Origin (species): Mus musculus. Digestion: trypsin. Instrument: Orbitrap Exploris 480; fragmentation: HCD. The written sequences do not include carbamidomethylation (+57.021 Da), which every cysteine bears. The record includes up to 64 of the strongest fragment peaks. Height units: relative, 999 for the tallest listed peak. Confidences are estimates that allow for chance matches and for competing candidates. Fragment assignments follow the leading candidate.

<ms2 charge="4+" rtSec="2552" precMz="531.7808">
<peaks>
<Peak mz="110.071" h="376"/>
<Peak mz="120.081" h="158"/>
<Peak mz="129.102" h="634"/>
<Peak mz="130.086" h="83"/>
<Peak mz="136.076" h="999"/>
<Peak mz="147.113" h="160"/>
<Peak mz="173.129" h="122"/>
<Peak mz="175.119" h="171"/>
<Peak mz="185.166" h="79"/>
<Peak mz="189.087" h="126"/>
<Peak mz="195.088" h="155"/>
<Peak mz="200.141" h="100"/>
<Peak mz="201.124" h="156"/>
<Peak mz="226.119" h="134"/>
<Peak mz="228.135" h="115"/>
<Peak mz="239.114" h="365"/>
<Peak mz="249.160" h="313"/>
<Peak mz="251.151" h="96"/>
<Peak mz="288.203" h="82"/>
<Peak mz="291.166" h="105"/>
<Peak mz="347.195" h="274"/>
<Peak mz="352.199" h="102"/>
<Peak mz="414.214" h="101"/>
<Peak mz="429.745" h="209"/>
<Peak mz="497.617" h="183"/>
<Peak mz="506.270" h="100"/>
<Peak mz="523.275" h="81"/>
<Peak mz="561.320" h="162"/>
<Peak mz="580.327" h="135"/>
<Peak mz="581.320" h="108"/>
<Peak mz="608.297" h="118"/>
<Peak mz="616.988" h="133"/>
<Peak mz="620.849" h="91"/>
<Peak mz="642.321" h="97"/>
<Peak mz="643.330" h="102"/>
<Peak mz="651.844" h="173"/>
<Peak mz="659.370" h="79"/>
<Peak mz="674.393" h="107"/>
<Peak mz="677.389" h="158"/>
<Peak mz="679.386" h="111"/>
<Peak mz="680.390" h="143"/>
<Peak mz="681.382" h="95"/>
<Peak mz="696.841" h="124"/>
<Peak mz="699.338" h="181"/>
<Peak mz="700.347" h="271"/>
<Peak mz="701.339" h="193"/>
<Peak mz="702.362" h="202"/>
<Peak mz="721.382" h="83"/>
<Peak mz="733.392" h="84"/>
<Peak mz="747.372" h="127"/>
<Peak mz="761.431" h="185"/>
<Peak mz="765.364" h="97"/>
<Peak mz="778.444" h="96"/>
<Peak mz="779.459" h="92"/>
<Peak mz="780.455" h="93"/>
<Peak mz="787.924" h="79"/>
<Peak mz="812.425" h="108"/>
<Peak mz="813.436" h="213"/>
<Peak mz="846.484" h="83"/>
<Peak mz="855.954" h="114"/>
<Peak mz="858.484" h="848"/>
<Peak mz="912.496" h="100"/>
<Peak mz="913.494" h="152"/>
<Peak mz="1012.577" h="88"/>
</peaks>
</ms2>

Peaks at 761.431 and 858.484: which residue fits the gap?
The spacing of 97.053 matches proline (P), whose residue mass is 97.053.

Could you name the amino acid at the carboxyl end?
Arginine, R.

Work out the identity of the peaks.
ion	m/z
imm. H	110.071
imm. Y	136.076
SL-CO internal	173.129
y1	175.119
TS internal	189.087
HG internal	195.088
SL internal	201.124
a2	249.160
LH internal	251.151
y2	288.203
b3	414.214
y7^2	429.745
y13^3	506.270
y4	561.320
b5	608.297
y11-NH3^2	643.330
y11^2	651.844
y5	674.393
y12^2	702.362
b6	721.382
y6	761.431
y15^2	855.954
y7	858.484

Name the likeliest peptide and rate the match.
YLHHGLTSDNKPSLSWLR [0.99]

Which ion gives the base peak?
m/z 136.076 is assigned as imm. Y, that is, the immonium ion of tyrosine.

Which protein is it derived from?
Rho GTPase-activating protein 1 (Arhgap1, Q5FWK3), residues 124 to 141.

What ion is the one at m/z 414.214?
What appears at m/z 414.214 is b3, namely the first 3 residues (YLH), charge 1+.